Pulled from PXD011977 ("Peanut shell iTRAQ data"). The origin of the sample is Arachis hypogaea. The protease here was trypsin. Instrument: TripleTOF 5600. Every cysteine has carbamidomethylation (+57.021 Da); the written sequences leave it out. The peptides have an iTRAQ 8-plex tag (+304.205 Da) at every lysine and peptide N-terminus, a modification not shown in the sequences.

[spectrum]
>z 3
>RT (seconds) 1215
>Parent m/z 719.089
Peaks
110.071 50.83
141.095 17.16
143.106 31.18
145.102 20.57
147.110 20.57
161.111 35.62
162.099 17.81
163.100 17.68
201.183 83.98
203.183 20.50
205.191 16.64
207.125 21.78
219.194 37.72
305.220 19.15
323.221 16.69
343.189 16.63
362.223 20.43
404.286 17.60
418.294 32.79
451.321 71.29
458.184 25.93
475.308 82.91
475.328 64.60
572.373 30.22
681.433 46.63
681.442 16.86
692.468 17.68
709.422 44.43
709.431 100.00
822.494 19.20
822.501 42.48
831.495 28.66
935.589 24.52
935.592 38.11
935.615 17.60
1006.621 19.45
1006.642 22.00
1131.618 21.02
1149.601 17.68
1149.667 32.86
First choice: LGPHLLAPTGSDLQK (99%)
PTMs: only the fixed ones; Backbone bonds with an ion: 8 of 14; Residues whose order the peaks leave open: G2-P3, P8-D12, L13-Q14
Ions assigned:
imm H: 110.07
b1: 418.29
y1: 451.32
b3: 572.37
a4: 681.43
y3: 692.47
b4: 709.43
b5: 822.50
b6: 935.59
b7: 1006.64
y8-H2O: 1131.62